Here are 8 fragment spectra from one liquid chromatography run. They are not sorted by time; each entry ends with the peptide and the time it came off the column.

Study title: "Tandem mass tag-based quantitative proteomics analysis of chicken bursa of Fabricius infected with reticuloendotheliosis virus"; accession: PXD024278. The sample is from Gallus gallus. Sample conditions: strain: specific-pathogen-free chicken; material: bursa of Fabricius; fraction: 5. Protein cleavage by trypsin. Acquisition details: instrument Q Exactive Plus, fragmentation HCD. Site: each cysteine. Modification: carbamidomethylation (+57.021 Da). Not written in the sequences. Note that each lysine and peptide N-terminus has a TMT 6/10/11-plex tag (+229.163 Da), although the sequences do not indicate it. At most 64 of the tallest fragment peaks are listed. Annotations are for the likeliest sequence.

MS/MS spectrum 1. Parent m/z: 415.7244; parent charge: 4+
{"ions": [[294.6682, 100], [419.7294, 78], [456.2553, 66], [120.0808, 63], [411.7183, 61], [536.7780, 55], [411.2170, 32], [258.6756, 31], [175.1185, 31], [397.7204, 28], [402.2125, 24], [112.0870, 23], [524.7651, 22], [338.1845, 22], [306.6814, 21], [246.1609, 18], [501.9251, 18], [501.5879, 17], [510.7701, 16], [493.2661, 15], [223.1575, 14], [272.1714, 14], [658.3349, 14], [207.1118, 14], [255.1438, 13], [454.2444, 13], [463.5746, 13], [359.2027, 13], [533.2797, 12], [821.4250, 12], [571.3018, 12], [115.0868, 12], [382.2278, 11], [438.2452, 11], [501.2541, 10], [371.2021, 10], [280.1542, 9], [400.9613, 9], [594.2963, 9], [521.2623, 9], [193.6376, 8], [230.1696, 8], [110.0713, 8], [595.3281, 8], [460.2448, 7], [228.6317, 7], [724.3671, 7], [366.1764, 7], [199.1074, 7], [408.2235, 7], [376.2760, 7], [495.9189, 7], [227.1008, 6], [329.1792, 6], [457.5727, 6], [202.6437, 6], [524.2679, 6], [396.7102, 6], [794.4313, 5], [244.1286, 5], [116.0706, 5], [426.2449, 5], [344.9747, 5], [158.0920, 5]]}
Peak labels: y1 at 175.1185, y2 at 272.1714, y3 at 359.2027, y4 at 456.2553, y4++ at 228.6317, y5++ at 306.6814, y6++ at 371.2021, y7++ at 419.7294, y7+++ at 280.1542, y8++ at 493.2661, y8+++ at 329.1792, y9++ at 536.7780, y10++ at 594.2963, b1++ at 193.6376, b3++ at 294.6682, b4++ at 338.1845, b5++ at 411.7183, b6++ at 460.2448, b7++ at 524.7651, b8+++ at 402.2125, b10+++ at 463.5746, y1-NH3 at 158.0920, y2-NH3 at 255.1438, y4-H2O at 438.2452, y5-NH3 at 595.3281, y6-NH3 at 724.3671, y7-NH3 at 821.4250, b3-NH3 at 571.3018, b4-NH3 at 658.3349, p-H2O++++ at 411.2170, PE-CO internal at 199.1074, PE internal at 227.1008, Imm-R-NH3 at 112.0870, Imm-F at 120.0808, whole tag at 230.1696
Leading candidate: RSDSFPERPSPR
Confidence in the match: confident
Recorded at 9.2 min

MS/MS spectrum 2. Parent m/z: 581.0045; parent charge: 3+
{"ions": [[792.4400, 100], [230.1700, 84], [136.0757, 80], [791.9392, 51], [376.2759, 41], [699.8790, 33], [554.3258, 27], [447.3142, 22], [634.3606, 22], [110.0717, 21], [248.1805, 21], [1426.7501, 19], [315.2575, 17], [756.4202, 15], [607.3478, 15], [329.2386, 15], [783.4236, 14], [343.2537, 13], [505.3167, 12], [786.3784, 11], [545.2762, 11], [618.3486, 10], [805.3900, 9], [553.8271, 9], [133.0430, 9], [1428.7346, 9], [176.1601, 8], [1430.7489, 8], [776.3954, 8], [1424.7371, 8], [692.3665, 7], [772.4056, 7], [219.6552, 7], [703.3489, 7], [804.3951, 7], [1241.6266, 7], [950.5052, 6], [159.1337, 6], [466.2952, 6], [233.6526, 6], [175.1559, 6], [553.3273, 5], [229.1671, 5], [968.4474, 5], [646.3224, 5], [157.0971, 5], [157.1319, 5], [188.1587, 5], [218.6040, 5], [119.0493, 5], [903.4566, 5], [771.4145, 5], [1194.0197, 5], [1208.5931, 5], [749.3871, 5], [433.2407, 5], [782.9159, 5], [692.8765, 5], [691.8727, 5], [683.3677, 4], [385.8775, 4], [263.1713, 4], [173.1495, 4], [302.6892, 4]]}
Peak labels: y1 at 376.2759, y2 at 505.3167, y3 at 634.3606, y4 at 749.3871, y5++ at 553.8271, y6++ at 618.3486, y7++ at 699.8790, b1 at 343.2537, b5++ at 554.3258, b7++ at 683.3677, a1 at 315.2575, Imm-Y at 136.0757, whole tag at 230.1700
Leading candidate: IYEKDEEK
Confidence in the match: confident
Probable second peptide in the scan: AEDTGTYYCAK [z=3] - y2 at 447.3142, b3 at 545.2762, b4 at 646.3224, b5 at 703.3489, b6 at 804.3951
Recorded at 15.4 min

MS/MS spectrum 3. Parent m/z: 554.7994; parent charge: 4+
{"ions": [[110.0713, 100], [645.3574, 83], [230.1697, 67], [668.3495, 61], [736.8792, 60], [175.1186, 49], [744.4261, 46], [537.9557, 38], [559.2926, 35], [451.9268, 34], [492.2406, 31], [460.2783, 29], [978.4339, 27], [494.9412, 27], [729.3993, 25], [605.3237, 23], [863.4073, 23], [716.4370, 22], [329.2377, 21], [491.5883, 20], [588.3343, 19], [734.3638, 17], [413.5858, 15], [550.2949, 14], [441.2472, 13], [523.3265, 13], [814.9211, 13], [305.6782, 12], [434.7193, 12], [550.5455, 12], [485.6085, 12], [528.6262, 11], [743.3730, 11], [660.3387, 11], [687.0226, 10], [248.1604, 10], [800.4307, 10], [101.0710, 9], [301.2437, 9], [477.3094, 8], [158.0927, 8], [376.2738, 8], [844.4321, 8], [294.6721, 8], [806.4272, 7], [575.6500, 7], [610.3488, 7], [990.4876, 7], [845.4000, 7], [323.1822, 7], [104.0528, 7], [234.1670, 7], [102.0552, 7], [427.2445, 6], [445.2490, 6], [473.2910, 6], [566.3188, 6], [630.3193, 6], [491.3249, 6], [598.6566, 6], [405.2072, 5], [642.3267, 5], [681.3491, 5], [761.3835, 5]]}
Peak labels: y1 at 175.1186, y3 at 405.2072, y4 at 492.2406, y5 at 605.3237, y6 at 734.3638, y7 at 863.4073, y8 at 978.4339, y9++ at 668.3495, y10++ at 736.8792, y10+++ at 491.5883, y12++ at 814.9211, b1 at 329.2377, b2 at 460.2783, b3 at 588.3343, b4 at 645.3574, b5 at 744.4261, b6++ at 441.2472, b7+++ at 413.5858, b8+++ at 451.9268, b9+++ at 494.9412, b10++ at 806.4272, b10+++ at 537.9557, b11+++ at 575.6500, y1-NH3 at 158.0927, y7-H2O at 845.4000, a1 at 301.2437, p-H2O++++ at 550.2949, p-NH3++++ at 550.5455, KD internal at 473.2910, HKD internal at 610.3488, Imm-Q at 101.0710, Imm-E at 102.0552, Imm-M at 104.0528, Imm-H at 110.0713, whole tag at 230.1697
Leading candidate: VMQGVHKDEEISTER
Confidence in the match: confident
Recorded at 14.4 min

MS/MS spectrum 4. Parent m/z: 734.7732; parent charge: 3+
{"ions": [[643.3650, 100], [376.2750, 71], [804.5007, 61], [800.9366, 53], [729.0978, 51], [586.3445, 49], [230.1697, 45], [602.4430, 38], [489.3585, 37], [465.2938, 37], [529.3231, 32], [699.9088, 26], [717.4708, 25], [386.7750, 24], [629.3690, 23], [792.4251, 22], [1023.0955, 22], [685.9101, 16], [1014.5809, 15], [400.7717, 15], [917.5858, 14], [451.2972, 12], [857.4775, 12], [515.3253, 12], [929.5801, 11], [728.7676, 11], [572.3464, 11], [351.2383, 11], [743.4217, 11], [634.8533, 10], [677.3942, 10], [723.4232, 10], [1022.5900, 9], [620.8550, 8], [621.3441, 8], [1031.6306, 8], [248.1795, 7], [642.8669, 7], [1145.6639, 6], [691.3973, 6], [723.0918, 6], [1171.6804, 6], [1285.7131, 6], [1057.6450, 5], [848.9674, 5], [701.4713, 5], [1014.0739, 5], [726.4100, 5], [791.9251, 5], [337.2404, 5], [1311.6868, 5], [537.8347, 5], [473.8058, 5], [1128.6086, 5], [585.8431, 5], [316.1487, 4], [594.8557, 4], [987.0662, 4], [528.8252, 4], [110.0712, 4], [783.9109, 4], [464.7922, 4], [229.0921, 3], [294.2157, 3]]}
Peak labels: y1 at 376.2750, y2 at 489.3585, y3 at 602.4430, y4 at 717.4708, y5 at 804.5007, y6 at 917.5858, y7 at 1031.6306, y8 at 1145.6639, b1++ at 294.2157, b2 at 701.4713, b2++ at 351.2383, b3++ at 400.7717, b4 at 929.5801, b4++ at 465.2938, b5 at 1057.6450, b5++ at 529.3231, b6 at 1171.6804, b6++ at 586.3445, b7 at 1285.7131, b7++ at 643.3650, b8++ at 699.9088, b9++ at 743.4217, b10++ at 800.9366, b11++ at 857.4775, b7-NH3++ at 634.8533, b8-NH3++ at 691.3973, b10-H2O++ at 791.9251, b10-NH3++ at 792.4251, b11-NH3++ at 848.9674, p-H2O+++ at 728.7676, p-NH3+++ at 729.0978, NN internal at 229.0921, LSD internal at 316.1487, whole tag at 230.1697
Leading candidate: KNVEQNNLSDLIK
Confidence in the match: confident
Recorded at 23.5 min

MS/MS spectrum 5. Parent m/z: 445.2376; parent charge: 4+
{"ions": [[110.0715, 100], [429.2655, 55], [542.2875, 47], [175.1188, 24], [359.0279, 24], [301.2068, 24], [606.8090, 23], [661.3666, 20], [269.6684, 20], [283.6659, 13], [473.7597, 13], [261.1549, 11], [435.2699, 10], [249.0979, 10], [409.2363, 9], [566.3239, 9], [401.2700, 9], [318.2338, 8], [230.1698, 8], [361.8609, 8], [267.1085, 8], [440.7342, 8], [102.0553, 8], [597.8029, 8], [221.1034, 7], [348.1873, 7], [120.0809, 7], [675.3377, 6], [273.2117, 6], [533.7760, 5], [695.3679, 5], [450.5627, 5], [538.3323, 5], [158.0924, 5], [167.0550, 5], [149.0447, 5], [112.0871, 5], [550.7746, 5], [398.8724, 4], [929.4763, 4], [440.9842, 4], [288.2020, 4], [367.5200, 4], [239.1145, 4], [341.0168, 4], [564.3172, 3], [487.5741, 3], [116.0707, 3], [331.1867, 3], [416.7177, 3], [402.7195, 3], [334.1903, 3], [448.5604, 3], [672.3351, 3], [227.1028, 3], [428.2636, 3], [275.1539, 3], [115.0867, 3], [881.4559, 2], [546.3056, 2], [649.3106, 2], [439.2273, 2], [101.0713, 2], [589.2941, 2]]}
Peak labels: y1 at 175.1188, y2 at 288.2020, y3 at 435.2699, y4 at 564.3172, y5 at 661.3666, y5++ at 331.1867, y6++ at 409.2363, y7++ at 473.7597, y8++ at 542.2875, y8+++ at 361.8609, y9++ at 606.8090, y10++ at 675.3377, y10+++ at 450.5627, b1 at 301.2068, b2 at 429.2655, b3 at 566.3239, b3++ at 283.6659, b4 at 695.3679, b4++ at 348.1873, b5++ at 416.7177, b9++ at 672.3351, b9+++ at 448.5604, y1-NH3 at 158.0924, y4-H2O at 546.3056, y7-NH3 at 929.4763, y8-NH3++ at 533.7760, y9-H2O++ at 597.8029, b3-NH3++ at 275.1539, b7-NH3++ at 550.7746, a1 at 273.2117, a2 at 401.2700, a3 at 538.3323, p-H2O++++ at 440.7342, p-NH3++++ at 440.9842, PE internal at 227.1028, HE-CO internal at 239.1145, HE-H2O internal at 249.0979, HE internal at 267.1085, Imm-Q at 101.0713, Imm-E at 102.0553, Imm-H at 110.0715, Imm-R-NH3 at 112.0871, Imm-F at 120.0809, whole tag at 230.1698
Leading candidate: AQHEHERPEFIR
Confidence in the match: confident
Recorded at 8.6 min

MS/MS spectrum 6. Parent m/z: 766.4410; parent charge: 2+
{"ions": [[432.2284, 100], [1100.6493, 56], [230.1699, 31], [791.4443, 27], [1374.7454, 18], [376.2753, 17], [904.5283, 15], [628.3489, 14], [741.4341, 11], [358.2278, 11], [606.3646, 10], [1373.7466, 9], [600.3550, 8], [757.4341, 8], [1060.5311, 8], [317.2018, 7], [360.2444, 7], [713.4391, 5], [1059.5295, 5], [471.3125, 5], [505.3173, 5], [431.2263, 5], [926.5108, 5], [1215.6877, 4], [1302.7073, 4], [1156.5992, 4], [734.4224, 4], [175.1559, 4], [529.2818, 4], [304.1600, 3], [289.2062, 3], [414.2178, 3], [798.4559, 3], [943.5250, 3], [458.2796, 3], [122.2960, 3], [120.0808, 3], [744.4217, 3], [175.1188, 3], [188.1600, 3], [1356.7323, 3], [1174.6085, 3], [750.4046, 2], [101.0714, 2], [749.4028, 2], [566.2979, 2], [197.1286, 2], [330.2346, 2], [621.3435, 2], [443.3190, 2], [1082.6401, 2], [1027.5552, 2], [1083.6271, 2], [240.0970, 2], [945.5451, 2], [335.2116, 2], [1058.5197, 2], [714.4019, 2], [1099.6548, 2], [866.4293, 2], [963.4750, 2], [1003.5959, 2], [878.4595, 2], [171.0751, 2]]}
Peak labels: y1 at 376.2753, y2 at 505.3173, y3 at 606.3646, y4 at 734.4224, y5 at 791.4443, y6 at 904.5283, y7 at 1003.5959, y8 at 1100.6493, b1 at 317.2018, b2 at 432.2284, b3 at 529.2818, b4 at 628.3489, b5 at 741.4341, b6 at 798.4559, b7 at 926.5108, b8 at 1027.5552, b9 at 1156.5992, y8-H2O at 1082.6401, y8-NH3 at 1083.6271, b2-H2O at 414.2178, a1 at 289.2062, a4 at 600.3550, a5 at 713.4391, p-H2O++ at 757.4341, PV internal at 197.1286, Imm-Q at 101.0714, whole tag at 230.1699
Leading candidate: SDPVIGQTEK
Confidence in the match: confident
Recorded at 16.5 min

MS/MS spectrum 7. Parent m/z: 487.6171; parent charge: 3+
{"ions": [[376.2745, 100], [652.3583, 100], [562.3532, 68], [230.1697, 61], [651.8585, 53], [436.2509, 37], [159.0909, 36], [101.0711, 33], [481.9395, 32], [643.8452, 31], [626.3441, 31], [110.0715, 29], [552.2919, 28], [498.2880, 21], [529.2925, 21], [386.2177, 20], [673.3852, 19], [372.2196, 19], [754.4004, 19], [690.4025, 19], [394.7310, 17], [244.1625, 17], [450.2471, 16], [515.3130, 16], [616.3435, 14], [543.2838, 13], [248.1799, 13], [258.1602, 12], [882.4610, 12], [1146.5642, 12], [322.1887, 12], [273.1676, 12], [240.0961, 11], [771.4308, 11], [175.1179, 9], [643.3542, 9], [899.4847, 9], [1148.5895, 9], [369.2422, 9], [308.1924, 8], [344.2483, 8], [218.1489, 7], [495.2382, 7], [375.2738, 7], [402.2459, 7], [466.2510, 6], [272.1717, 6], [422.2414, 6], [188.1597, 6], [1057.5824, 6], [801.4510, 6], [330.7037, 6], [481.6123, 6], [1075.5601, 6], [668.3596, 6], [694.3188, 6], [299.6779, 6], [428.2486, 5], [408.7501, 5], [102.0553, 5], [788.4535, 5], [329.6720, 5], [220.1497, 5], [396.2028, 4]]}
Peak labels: y1 at 376.2745, y2 at 562.3532, y3 at 690.4025, y6 at 1075.5601, b2 at 515.3130, b2++ at 258.1602, b3++ at 322.1887, b4 at 771.4308, b4++ at 386.2177, b5 at 899.4847, b5++ at 450.2471, b6++ at 543.2838, y2-NH3++ at 273.1676, y3-NH3 at 673.3852, y4-NH3 at 801.4510, b2-NH3 at 498.2880, b3-NH3 at 626.3441, b4-NH3 at 754.4004, b5-NH3 at 882.4610, p-H2O+++ at 481.6123, p-NH3+++ at 481.9395, Imm-Q at 101.0711, Imm-E at 102.0553, Imm-W at 159.0909, whole tag at 230.1697
Leading candidate: REQQQWK
Confidence in the match: confident
Recorded at 10.8 min

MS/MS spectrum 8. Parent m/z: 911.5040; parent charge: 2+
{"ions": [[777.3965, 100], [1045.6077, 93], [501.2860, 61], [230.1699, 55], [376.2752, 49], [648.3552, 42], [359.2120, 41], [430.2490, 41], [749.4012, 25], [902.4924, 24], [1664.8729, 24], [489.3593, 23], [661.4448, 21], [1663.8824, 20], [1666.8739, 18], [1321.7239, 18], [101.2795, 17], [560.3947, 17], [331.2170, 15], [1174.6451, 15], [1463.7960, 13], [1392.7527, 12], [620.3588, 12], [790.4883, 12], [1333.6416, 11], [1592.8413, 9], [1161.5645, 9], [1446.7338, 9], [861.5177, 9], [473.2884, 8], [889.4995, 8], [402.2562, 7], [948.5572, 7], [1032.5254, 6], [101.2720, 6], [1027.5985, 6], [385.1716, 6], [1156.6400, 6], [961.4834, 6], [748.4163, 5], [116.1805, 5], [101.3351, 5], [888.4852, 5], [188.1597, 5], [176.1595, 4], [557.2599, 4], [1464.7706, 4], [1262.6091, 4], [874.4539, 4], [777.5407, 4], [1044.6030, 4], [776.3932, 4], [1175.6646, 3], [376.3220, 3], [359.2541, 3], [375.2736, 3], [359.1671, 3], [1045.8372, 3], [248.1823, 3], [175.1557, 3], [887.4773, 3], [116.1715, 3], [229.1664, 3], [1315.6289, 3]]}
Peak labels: y1 at 376.2752, y2 at 489.3593, y3 at 560.3947, y4 at 661.4448, y5 at 790.4883, y6 at 861.5177, y7 at 948.5572, y8 at 1045.6077, y9 at 1174.6451, y10 at 1321.7239, y11 at 1392.7527, y12 at 1463.7960, b1 at 359.2120, b2 at 430.2490, b3 at 501.2860, b4 at 648.3552, b5 at 777.3965, b6 at 874.4539, b7 at 961.4834, b8 at 1032.5254, b9 at 1161.5645, b10 at 1262.6091, b11 at 1333.6416, b12 at 1446.7338, y1-NH3 at 359.2541, y8-H2O at 1027.5985, y9-H2O at 1156.6400, b11-H2O at 1315.6289, a1 at 331.2170, a2 at 402.2562, a3 at 473.2884, a4 at 620.3588, a5 at 749.4012, p-H2O++ at 902.4924, EPSA internal at 385.1716, PSAETA internal at 557.2599, whole tag at 230.1699
Leading candidate: EAAFEPSAETALK
Confidence in the match: confident
Recorded at 23.5 min